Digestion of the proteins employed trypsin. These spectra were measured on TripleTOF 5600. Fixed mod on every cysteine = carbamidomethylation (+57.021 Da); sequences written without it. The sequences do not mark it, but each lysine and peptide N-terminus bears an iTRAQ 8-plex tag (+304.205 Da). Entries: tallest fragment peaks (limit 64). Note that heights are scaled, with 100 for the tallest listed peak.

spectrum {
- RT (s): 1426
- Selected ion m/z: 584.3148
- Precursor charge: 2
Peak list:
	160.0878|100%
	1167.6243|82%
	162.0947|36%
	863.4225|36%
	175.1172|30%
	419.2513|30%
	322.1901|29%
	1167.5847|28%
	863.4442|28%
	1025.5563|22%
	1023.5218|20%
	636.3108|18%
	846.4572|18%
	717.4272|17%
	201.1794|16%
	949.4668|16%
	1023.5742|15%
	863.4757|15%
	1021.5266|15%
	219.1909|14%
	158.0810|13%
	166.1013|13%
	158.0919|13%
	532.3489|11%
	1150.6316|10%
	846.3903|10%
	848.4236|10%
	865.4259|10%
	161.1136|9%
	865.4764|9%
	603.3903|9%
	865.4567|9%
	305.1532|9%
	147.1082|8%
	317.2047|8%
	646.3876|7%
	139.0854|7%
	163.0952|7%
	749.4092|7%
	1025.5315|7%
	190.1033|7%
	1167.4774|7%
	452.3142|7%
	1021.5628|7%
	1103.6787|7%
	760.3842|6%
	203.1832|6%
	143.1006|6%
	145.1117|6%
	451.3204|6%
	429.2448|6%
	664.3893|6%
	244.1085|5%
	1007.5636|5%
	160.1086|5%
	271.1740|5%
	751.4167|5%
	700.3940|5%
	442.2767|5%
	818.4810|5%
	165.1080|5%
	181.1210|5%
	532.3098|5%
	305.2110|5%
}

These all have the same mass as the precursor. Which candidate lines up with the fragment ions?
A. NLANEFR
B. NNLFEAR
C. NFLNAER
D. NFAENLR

It is A, NLANEFR.

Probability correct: 90%
Fragment assignments: y1-NH3 (158.09), y1 (175.12), whole tag (305.21), y2 (322.19), b1 (419.25), b2 (532.35), y5 (636.31), b4-NH3 (700.39), b4 (717.43), b5 (846.46)